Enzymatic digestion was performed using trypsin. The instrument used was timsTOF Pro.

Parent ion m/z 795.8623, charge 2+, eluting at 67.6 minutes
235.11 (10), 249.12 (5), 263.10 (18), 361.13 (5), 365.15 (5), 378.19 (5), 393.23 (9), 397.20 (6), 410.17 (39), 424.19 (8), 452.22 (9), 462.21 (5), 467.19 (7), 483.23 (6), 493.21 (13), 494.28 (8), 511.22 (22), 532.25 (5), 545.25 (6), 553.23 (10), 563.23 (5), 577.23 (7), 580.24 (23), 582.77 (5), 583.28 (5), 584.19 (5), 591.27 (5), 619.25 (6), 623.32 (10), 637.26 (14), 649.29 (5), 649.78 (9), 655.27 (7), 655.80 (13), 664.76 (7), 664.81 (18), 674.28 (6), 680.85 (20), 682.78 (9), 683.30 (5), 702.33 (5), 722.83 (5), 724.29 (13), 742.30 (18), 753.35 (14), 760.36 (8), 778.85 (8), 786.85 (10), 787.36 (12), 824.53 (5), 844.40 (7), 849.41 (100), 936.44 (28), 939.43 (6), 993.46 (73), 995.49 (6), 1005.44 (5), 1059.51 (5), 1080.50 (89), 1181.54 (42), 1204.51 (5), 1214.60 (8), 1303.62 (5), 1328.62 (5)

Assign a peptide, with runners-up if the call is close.
  DFFTSGSPEETAFR (confidence 0.99)

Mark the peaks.
y7 at 849.41; y10 at 1080.50; y9 at 993.46; y11 at 1181.54; b3 at 410.17; y8 at 936.44; b5-H2O at 580.24; b4 at 511.22; b2 at 263.10; y12²⁺ at 664.81; b7 at 742.30; b6-H2O at 637.26; b4-H2O at 493.21; y12-H2O²⁺ at 655.80; b7-H2O at 724.29; parent-H2O²⁺ M+1 at 787.36; parent-H2O²⁺ at 786.85; y5 at 623.32; a2 at 235.11; y3 at 393.23; y4 at 494.28; b6 at 655.27; a4 at 483.23; y11-NH3²⁺ at 582.77; y11²⁺ at 591.27; y12 at 1328.62; int. FT at 249.12